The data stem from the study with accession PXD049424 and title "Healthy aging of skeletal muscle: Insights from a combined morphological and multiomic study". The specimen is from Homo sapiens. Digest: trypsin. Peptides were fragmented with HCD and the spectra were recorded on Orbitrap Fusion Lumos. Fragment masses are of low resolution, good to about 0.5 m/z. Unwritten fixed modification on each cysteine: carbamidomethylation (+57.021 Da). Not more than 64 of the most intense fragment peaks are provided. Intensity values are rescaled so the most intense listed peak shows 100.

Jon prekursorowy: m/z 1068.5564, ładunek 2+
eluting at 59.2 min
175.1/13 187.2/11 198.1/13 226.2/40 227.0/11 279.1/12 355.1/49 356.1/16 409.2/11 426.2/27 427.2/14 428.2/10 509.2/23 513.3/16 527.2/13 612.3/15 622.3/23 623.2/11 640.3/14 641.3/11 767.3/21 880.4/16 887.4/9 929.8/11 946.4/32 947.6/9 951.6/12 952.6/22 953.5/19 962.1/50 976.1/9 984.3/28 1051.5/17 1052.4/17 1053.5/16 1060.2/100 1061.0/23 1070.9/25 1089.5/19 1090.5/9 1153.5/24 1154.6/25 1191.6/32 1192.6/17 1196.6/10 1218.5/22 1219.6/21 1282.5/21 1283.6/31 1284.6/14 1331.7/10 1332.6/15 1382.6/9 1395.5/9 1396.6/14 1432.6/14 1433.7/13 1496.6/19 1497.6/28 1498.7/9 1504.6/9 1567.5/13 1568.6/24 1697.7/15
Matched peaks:
767.3,y7
880.4,y8 +I
951.6,y9 +A
1153.5,y11 +TT
1282.5,y12 +E
1395.5,y13 +I
1496.6,y14 +T
1567.5,y15 +A
640.3,b6
622.3,b6-H2O
187.2,a2
612.3,a6
Top candidate: TLPQEATIETTAISSSM[Oxidation]VIK
Est. probability: 90%
Precursor mass error: -2.3 ppm
Intensity explained: 16%
Protein: Titin (TTN, Q8WZ42)
Protein positions: 17491-17510
Taxon: Homo sapiens
Measured neutral mass: 2135.098 Da